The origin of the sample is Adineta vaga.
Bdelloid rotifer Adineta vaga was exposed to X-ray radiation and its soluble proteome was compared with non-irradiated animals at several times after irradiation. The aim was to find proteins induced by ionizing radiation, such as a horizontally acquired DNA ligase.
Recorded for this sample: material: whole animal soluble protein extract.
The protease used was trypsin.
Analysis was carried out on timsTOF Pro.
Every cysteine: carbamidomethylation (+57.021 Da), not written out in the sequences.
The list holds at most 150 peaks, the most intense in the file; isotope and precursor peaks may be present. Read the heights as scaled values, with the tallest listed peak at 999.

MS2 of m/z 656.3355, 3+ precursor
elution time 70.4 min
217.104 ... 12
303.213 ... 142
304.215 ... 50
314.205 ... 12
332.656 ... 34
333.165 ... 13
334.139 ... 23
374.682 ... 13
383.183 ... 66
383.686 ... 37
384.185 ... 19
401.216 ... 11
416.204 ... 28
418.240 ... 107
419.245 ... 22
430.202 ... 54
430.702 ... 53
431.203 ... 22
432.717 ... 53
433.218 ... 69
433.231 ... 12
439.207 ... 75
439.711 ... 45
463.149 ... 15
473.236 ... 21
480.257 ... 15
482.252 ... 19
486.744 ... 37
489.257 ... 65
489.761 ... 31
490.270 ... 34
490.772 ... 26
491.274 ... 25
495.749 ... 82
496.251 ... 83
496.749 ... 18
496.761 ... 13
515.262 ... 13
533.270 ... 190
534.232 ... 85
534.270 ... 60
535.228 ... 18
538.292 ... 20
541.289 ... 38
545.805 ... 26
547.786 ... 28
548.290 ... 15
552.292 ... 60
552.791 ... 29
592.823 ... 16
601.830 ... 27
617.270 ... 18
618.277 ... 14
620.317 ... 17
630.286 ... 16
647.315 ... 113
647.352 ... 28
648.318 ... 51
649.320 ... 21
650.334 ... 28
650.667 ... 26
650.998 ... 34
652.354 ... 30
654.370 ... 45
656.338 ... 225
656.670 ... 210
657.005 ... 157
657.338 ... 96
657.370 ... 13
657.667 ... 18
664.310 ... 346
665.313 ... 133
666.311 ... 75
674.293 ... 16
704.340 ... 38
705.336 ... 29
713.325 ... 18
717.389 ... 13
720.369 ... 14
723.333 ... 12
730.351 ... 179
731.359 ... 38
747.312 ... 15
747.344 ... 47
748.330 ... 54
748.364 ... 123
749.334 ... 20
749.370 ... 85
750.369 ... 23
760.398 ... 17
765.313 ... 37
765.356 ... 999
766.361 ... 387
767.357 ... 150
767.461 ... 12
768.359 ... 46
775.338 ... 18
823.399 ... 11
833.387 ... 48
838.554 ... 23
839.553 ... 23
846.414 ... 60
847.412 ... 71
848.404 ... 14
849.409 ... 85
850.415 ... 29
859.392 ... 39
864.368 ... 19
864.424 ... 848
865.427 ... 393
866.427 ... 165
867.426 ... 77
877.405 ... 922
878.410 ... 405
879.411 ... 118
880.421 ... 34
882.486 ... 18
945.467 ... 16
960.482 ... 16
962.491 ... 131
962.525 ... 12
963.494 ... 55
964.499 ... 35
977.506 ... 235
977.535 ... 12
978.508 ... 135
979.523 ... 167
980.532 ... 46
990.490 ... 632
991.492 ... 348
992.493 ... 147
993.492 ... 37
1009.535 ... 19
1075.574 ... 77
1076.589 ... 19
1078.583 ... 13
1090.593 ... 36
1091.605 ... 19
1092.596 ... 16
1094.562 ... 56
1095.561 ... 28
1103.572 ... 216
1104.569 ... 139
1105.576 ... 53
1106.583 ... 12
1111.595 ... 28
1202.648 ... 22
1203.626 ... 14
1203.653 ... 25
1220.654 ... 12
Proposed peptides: no confident match